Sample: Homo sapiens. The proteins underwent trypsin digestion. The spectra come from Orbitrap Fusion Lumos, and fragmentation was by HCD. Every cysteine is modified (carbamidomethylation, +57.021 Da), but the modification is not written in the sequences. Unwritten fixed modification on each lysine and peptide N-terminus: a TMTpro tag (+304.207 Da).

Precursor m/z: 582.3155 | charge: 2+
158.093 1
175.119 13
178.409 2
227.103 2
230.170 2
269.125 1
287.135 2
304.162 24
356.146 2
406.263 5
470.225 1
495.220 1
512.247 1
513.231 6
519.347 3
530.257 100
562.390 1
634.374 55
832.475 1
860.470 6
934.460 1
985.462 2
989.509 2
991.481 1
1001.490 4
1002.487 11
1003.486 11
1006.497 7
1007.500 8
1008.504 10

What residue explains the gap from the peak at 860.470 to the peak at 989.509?
The gap equals 129.039 and corresponds to glutamate (E), which has a residue mass of 129.043.

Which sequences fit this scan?
TIDPEER
Probability: 0.98

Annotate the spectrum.
m/z 175.12: y1
m/z 304.16: y2
m/z 530.26: y4
m/z 406.26: b1
m/z 519.35: b2
m/z 634.37: b3
m/z 860.47: b5
m/z 989.51: b6
m/z 158.09: y1-NH3
m/z 287.14: y2-NH3
m/z 512.25: y4-H2O
m/z 513.23: y4-NH3
m/z 832.48: a5
m/z 227.10: int(PE)
m/z 356.15: int(PEE)

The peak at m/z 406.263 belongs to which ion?
m/z: 406.263 | Ion: b1 | Description: the first residue (T), charge 1+

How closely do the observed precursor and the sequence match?
The calculated m/z equals 582.3150; accordingly, the error equals +0.8 ppm.

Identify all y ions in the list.
y1, y2 and y4.

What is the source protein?
Calpain-2 catalytic subunit (CAPN2, P17655), residues 306 to 312.